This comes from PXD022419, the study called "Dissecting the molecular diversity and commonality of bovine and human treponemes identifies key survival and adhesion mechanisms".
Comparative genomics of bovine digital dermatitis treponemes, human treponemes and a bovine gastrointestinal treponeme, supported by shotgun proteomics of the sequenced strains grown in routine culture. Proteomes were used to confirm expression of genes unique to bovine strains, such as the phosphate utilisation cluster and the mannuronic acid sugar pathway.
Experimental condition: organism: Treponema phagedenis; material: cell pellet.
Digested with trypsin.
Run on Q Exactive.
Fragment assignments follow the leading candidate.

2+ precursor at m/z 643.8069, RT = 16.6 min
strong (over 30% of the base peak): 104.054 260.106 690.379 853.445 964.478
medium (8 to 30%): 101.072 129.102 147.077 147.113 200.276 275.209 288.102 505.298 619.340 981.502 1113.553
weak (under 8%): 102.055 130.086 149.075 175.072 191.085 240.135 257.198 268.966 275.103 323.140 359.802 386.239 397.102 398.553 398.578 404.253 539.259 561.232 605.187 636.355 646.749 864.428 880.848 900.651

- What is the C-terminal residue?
  Lysine [K].

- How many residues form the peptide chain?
  The peptide has 11 residues.

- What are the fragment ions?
  y1 +K at 147.113 | y2 +K at 275.209 | y3 +E at 404.253 | y4 +T at 505.298 | y5 +N at 619.340 | y6 +A at 690.379 | y7 +Y at 853.445 | y8 +Q at 981.502 | b2 +SS at 175.072 | y1-H2O at 129.102 | y1-NH3 at 130.086 | y2-H2O at 257.198 | y3-H2O at 386.239 | y8-NH3 at 964.478 | b3-H2O at 288.102 | a2 at 147.077 | MQ internal at 260.106 | imm. Q at 101.072 | imm. E at 102.055 | imm. M at 104.054

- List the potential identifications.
  SSMQYANTEKK (0.99)

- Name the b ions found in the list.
  b2.

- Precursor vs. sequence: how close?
  The theoretical m/z is 643.8059, which gives an error of +1.6 ppm.

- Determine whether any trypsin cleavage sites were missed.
  Yes; the enzyme missed 1, after K10.